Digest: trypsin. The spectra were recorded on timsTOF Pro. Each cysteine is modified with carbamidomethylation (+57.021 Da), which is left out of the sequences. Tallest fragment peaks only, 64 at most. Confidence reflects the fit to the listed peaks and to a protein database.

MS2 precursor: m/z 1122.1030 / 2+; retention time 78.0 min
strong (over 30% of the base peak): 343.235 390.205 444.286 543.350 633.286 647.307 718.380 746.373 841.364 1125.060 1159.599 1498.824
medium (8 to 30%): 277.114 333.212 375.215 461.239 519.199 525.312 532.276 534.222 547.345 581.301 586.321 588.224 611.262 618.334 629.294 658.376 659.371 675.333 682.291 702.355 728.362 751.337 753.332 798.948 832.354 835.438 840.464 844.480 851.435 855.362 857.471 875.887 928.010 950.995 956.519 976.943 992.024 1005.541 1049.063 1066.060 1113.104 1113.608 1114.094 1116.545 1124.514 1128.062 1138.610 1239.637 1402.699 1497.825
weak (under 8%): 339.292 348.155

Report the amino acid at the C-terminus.
Lysine [K].

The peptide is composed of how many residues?
It contains 20 residues.

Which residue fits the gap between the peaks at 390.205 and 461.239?
Gap of 71.034 observed, consistent with residue mass 71.037 for alanine (A).

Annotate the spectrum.
y3 (343.235); int FEA (348.155); b3 (390.205); y4 (444.286); b4 (461.239); b5 (532.276); y5 (543.350); b6-H2O (629.294); b6 (647.307); y6 (658.376); a7 (718.380); b7-H2O (728.362); b7 (746.373); y14++ (798.948); y8 (844.480); b17++ (950.995); b9 (956.519); y18++ (992.024); b19++ (1049.063); precursor-H2O++ (1113.104); precursor-NH3++ (1113.608); y10 (1159.599); y13 (1497.825); y13 isotope (1498.824)

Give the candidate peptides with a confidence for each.
IFEAADVPLKWESVDVTPVK
Confidence: confident, 99%

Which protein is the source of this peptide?
Isocitrate dehydrogenase [NAD] subunit, mitochondrial (XAT740_LOCUS735, A0A813PPH8, Adineta ricciae), residues 68 to 87.